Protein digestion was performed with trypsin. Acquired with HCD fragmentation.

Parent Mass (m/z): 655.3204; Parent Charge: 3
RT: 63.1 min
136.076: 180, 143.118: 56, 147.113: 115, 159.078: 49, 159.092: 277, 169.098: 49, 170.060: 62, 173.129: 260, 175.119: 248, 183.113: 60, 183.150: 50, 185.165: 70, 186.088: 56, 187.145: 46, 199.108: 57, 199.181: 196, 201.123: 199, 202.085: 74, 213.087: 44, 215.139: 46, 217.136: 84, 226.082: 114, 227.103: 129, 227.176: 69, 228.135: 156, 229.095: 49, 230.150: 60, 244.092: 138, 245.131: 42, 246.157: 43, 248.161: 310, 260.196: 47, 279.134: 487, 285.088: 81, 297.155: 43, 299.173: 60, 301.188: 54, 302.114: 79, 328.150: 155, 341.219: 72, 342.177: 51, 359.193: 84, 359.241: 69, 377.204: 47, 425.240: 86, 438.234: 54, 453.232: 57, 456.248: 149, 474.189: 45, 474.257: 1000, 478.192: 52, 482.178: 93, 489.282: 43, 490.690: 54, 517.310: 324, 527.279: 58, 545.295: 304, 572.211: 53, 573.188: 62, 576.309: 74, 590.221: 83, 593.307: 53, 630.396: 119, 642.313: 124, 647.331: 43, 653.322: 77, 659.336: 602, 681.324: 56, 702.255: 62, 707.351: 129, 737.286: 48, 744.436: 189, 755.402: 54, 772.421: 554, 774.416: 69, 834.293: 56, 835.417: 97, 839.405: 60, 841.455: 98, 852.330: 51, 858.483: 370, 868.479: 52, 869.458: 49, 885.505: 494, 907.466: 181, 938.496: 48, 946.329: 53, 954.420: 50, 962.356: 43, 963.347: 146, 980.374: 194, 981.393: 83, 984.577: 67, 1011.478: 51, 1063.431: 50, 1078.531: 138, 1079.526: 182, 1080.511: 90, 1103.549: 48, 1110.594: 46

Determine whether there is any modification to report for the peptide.
None.

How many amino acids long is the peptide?
A total of 17 residues.

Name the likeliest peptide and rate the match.
* WDSNSFNEVLLNAPETK, probability 0.99

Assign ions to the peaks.
147.11: y1+; 248.16: y2+; 377.20: y3+; 474.26: y4+; 545.30: y5+; 659.34: y6+; 772.42: y7+; 885.51: y8+; 984.58: y9+; 302.11: b2+; 590.22: b5+; 737.29: b6+; 980.37: b8+; 230.15: y2-H2O+; 359.19: y3-H2O+; 456.25: y4-H2O+; 527.28: y5-H2O+; 642.31: y6-NH3+; 868.48: y8-NH3+; 572.21: b5-H2O+; 962.36: b8-H2O+; 963.35: b8-NH3+; 169.10: internal-AP; 186.09: internal-NA; 199.11: internal-PE-CO; 199.18: internal-LL-CO; 226.08: internal-NE-H2O; 227.10: internal-PE; 227.18: internal-LL; 228.14: internal-LN; 244.09: internal-NE; 299.17: internal-LNA; 328.15: internal-PET; 341.22: internal-LLN; 478.19: internal-SFNE; 159.09: Imm-W

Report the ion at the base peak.
The annotation at m/z 474.257 is y4+, which stands for the last 4 residues (PETK), charge 1+.

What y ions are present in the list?
y1, y2, y3, y4, y5, y6, y7, y8 and y9.

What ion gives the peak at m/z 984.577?
What appears at m/z 984.577 is y9+, namely the last 9 residues (VLLNAPETK), charge 1+.